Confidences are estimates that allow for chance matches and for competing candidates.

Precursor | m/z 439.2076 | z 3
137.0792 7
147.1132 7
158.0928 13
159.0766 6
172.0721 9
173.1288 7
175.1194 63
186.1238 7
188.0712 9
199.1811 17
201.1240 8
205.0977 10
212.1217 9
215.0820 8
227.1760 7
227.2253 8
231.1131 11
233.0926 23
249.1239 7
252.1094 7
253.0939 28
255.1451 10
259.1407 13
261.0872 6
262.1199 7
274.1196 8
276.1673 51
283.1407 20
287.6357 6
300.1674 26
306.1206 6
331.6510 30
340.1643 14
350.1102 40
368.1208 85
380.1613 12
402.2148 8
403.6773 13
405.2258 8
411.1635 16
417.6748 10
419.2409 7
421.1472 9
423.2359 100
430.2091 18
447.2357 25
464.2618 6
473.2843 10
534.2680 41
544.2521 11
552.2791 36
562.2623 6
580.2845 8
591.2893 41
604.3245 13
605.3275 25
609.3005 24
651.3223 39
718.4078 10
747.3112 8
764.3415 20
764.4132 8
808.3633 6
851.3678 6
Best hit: KGNFN[Ammonia-loss]YGEFTR
Confidence in the match: fair, 75%
Neutral mass: 1314.601 Da
Peak labels:
y1-NH3+	158.09
internal GN	172.07
y1+	175.12
b2+	186.12
y3++	212.12
internal FT-H2O	231.11
internal N[Ammonia-loss]Y-CO	233.09
internal FT	249.12
y2-NH3+	259.14
internal N[Ammonia-loss]Y	261.09
internal NF	262.12
y2+	276.17
b3-NH3+	283.14
b3+	300.17
y3-H2O+	405.23
a4+	419.24
y3+	423.24
b4-NH3+	430.21
b4+	447.24
y4-H2O+	534.27
b5+	544.25
y4+	552.28
y5-H2O+	591.29
y5+	609.30
b7-NH3+	747.31
b7+	764.34
y7-H2O+	851.37

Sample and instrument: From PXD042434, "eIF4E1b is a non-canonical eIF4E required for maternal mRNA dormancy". In terms of species, the sample is from Danio rerio. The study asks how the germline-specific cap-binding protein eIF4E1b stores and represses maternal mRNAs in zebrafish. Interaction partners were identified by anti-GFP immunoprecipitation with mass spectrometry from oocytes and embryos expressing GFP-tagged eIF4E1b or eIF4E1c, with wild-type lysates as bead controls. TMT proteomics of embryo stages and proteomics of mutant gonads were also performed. Proteins were proteolysed with trypsin. Precursors were fragmented using HCD.